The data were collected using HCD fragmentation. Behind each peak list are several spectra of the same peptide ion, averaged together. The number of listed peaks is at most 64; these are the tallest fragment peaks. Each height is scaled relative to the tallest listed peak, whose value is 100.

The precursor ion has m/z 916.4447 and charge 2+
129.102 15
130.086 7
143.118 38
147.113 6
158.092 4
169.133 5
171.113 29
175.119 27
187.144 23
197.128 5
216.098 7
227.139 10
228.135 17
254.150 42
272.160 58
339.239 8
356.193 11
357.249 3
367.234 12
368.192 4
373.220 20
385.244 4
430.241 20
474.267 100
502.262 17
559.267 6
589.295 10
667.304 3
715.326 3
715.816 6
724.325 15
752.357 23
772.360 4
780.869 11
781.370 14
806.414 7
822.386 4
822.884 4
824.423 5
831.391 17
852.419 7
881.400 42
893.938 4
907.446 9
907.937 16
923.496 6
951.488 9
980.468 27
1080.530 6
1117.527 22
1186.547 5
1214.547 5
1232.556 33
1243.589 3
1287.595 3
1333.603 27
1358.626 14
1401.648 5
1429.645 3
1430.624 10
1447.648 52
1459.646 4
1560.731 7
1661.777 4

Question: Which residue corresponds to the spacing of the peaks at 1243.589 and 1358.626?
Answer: Subtraction gives 115.037, which matches the residue mass of aspartate (D) (115.027).

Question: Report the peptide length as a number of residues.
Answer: The peptide has 16 residues.

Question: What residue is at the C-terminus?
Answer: The residue is arginine (R).

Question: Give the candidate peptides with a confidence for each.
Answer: GITINTS(fo)HVEYDTPTR (prob. 0.98)

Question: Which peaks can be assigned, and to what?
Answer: [(175.119, "y1"), (373.220, "y3"), (474.267, "y4"), (589.295, "y5"), (752.357, "y6"), (881.400, "y7"), (980.468, "y8"), (1117.527, "y9"), (559.267, "y9(2+)"), (1232.556, "y10"), (1333.603, "y11"), (667.304, "y11(2+)"), (1447.648, "y12"), (724.325, "y12(2+)"), (1560.731, "y13"), (780.869, "y13(2+)"), (1661.777, "y14"), (831.391, "y14(2+)"), (171.113, "b2"), (272.160, "b3"), (385.244, "b4"), (852.419, "b8"), (951.488, "b9"), (1080.530, "b10"), (1243.589, "b11"), (1358.626, "b12"), (158.092, "y1-NH3"), (356.193, "y3-NH3"), (1214.547, "y10-H2O"), (1429.645, "y12-H2O"), (1430.624, "y12-NH3"), (715.326, "y12-H2O(2+)"), (715.816, "y12-NH3(2+)"), (772.360, "y13-NH3(2+)"), (822.386, "y14-H2O(2+)"), (822.884, "y14-NH3(2+)"), (254.150, "b3-H2O"), (367.234, "b4-H2O"), (143.118, "a2"), (357.249, "a4"), (824.423, "a8"), (923.496, "a9"), (907.446, "p-H2O(2+)"), (907.937, "p-NH3(2+)"), (216.098, "internal NT"), (228.135, "internal IN"), (781.370, "y13(2+)+i")]

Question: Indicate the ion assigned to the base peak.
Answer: m/z 474.267 represents y4, namely the last 4 residues (TPTR), charge 1+.